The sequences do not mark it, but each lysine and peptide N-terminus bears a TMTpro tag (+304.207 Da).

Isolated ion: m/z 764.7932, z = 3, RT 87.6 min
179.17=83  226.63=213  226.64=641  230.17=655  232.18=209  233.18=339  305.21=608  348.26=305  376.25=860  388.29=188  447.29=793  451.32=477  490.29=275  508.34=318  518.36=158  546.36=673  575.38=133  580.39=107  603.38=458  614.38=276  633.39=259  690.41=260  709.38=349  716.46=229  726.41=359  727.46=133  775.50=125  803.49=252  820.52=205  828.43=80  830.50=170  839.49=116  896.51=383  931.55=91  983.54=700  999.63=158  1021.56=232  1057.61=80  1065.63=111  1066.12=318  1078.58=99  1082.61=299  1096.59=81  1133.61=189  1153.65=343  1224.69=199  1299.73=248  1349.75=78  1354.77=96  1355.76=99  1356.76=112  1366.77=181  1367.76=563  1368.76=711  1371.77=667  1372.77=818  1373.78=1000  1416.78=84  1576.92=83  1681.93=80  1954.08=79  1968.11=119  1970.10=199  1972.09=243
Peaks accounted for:
  451.32 y1 +K
  614.38 y2 +Y
  727.46 y3 +L
  580.39 y4²⁺ +K
  1576.92 y8
  376.25 b1 +A
  490.29 b2 +N
  603.38 b3 +L
  716.46 b4 +I
  830.50 b5 +N
  931.55 b6 +T
  1133.61 b8 +SD
  348.26 a1
  575.38 a3
  305.21 cleaved tag
Suggested sequence: ANLINTSDKLYK
Confidence in the match: almost certain
Modifications: only the fixed ones
Chemical formula: C85[13C]21H177N19[15N]6O29
Explained intensity: 23%
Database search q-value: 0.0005
Protein: Nebulin (Neb, A0A571BF58)
Residues: 2500-2511
Species: Mus musculus

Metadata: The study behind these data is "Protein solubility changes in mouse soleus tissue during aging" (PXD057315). Organism(s): Mus musculus. The protease used was trypsin. MS2 spectra: HCD, acquired on Orbitrap Exploris 480.